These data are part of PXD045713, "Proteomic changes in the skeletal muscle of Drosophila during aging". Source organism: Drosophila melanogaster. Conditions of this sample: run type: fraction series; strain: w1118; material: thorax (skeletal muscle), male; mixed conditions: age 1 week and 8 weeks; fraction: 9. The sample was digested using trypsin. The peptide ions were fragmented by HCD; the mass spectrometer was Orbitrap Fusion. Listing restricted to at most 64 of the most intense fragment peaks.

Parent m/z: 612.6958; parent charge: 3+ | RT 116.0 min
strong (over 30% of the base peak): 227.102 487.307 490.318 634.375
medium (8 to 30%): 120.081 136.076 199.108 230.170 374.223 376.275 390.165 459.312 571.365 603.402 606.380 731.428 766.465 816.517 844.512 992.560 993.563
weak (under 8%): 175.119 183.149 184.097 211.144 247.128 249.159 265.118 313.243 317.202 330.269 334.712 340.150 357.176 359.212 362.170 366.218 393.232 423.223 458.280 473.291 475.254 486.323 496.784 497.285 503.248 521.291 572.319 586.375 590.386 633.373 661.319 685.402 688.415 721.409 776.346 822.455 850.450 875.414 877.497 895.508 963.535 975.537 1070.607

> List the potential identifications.
[TMT6plex]-SGIFPIPEYLNK[TMT6plex]
ID confidence: high, 99%
Other possibilities: none found

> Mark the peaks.
- 120.081: imm. F
- 136.076: imm. Y
- 183.149: internal PI-CO
- 199.108: internal PE-CO
- 211.144: internal PI
- 227.102: internal PE
- 230.170: cleaved tag
- 317.202: b1
- 374.223: b2
- 376.275: y1
- 390.165: internal PEY
- 459.312: a3
- 473.291: y2-NH3
- 487.307: b3
- 490.318: y2
- 496.784: y6++
- 497.285: y6++ 13C
- 503.248: internal IPEY
- 586.375: y3-NH3
- 603.402: y3
- 606.380: a4
- 634.375: b4
- 731.428: b5
- 766.465: y4
- 816.517: a6
- 844.512: b6
- 877.497: y5-H2O
- 895.508: y5
- 975.537: y6-NH3
- 992.560: y6
- 993.563: y6 13C
- 1070.607: b8

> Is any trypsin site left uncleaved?
No, none.

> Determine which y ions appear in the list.
y1, y2, y3, y4, y5 and y6.

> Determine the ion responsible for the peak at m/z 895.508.
Identity of m/z 895.508: y5 - the last 5 residues (EYLNK), charge 1+.

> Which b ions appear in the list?
b1, b2, b3, b4, b5, b6 and b8.